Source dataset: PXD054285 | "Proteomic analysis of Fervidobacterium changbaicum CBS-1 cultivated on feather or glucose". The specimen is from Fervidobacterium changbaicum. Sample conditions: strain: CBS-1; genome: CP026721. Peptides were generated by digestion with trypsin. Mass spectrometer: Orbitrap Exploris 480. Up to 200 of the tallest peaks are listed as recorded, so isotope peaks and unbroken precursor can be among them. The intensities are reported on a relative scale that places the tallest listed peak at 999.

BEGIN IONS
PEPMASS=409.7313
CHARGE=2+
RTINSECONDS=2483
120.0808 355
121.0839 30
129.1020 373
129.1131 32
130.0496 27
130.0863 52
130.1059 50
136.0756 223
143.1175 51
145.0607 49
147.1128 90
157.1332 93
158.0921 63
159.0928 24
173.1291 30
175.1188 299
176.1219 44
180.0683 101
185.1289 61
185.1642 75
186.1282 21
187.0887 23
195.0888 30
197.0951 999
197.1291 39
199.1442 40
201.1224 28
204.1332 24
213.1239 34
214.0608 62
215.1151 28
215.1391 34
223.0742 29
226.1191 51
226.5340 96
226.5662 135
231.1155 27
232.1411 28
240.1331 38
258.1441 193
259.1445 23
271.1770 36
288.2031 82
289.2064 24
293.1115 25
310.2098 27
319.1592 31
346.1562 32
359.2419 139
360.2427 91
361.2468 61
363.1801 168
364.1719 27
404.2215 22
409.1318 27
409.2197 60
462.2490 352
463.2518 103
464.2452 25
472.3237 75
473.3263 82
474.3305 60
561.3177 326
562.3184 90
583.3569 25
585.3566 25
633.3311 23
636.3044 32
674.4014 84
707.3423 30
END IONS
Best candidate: SGLVVMGR 99%
Calculated monoisotopic mass: 817.4480 Da
Mass error: +0.0 ppm
Intensity explained: 31%
Backbone bonds with an ion: 6 of 7
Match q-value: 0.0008
Source protein: Dihydrofolate reductase (CBS1_08115, A0ABX5QTB9)
Position in protein: 48-55
Observed mass: 817.448 Da
Residues the ladder does not order: S1-G2
Ion assignments: 129.11 (R immonium) | 145.06 (b2) | 158.09 (y1-NH3) | 175.12 (y1) | 176.12 (y1 13C) | 215.12 (y2-NH3) | 232.14 (y2) | 240.13 (b3-H2O) | 258.14 (b3) | 259.14 (b3 13C) | 346.16 (y3-NH3) | 363.18 (y3) | 462.25 (y4) | 463.25 (y4 13C) | 561.32 (y5) | 562.32 (y5 13C) | 674.40 (y6)